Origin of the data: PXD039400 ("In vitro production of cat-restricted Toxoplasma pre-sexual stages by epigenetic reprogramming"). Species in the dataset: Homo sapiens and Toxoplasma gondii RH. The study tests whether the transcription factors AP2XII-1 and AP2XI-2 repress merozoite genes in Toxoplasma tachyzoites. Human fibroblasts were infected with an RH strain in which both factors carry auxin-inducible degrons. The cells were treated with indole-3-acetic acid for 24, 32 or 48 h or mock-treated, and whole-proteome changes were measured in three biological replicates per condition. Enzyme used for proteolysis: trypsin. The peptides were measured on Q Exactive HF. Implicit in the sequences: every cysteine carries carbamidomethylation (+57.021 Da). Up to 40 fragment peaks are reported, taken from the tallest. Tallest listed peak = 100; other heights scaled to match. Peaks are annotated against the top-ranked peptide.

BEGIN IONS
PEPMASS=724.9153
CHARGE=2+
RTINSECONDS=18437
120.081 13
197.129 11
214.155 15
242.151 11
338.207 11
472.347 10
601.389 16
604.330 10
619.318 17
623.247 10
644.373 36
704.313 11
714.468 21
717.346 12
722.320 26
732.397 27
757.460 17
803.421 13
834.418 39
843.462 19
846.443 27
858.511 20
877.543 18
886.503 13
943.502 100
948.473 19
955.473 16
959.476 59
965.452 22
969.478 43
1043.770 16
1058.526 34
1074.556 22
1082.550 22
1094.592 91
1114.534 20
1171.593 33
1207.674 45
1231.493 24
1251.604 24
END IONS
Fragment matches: a2 (214.16) | b2 (242.15) | b3-NH3 (338.21) | y4 (472.35) | y5 (601.39) | y10++ (604.33) | y6 (714.47) | b6-H2O (717.35) | y7 (877.54) | b8-H2O (959.48) | b9-H2O (1058.53) | y9 (1094.59) | y10 (1207.67)
Match: QLLGCYLEVLLK [99%]
Error: +3.6 ppm
Explained intensity: 35%
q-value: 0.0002
Taxon: Toxoplasma gondii
Measured neutral mass: 1447.816 Da
Stretches of unproven order: Q1-L2, G4-C5, V9-K12